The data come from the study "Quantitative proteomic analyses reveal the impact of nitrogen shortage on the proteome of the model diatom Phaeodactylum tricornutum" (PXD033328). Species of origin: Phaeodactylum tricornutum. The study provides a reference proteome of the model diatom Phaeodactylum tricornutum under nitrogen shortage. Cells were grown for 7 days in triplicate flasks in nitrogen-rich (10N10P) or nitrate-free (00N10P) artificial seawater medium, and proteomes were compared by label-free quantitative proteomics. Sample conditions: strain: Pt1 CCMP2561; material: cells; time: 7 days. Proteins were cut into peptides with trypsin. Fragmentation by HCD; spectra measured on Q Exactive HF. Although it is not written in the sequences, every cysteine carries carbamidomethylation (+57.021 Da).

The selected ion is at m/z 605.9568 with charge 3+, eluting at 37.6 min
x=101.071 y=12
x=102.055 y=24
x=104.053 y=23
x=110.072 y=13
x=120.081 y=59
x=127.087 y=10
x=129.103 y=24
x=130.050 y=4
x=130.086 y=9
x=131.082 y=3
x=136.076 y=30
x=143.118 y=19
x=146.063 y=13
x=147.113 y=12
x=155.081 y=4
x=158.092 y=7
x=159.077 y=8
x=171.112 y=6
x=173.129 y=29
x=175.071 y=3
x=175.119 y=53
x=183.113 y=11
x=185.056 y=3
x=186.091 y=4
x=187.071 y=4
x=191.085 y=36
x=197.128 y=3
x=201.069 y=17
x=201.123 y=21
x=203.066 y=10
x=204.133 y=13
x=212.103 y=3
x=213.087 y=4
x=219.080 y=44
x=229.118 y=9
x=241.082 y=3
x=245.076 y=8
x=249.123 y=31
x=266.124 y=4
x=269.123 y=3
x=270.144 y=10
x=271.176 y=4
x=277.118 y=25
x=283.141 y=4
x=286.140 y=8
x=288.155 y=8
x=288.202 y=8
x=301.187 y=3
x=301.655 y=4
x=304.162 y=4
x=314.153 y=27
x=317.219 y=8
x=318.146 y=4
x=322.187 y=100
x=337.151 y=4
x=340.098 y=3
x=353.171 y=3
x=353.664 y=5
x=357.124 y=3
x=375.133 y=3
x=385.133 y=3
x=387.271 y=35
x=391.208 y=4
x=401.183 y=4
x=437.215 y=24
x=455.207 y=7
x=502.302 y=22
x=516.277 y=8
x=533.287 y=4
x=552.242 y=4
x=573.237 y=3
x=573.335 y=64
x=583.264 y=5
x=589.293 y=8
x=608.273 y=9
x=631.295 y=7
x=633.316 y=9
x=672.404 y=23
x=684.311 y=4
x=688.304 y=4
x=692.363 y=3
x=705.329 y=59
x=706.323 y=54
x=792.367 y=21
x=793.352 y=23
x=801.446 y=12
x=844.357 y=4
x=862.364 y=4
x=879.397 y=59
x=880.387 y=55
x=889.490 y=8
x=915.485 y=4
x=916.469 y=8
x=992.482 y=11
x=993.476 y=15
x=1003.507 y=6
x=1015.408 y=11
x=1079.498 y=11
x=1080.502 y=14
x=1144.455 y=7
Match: M[+15.9949]AVHQTESDEVADVLR (firm, 99%)
Elemental formula: C74H122N22O29S
Monoisotopic mass: 1814.8469 Da
Explained intensity: 31%
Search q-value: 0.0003
Neutral mass: 1814.849 Da
Assigned peaks:
573.335	y5
175.119	y1
219.080	b2
191.085	a2
387.271	y3
102.055	imm E
672.404	y6
104.053	imm M
502.302	y4
201.069	b2-18
110.072	imm H
101.071	imm Q
801.446	y7
1015.408	b9
288.202	y2
286.140	internal VAD
916.469	y8
158.092	y1-17
455.207	b4
1144.455	b10
1003.507	y9
583.264	b5
155.081	b2-64
271.176	y2-17
391.208	b4-64
318.146	b3
684.311	b6
Further peaks fit a co-eluting peptide: MSISSPGNDFR, 2+, precursor 605.78. Ions: y2 322.187, y3 437.215, y6 705.329, y7 792.367, y8 879.397, y9 992.482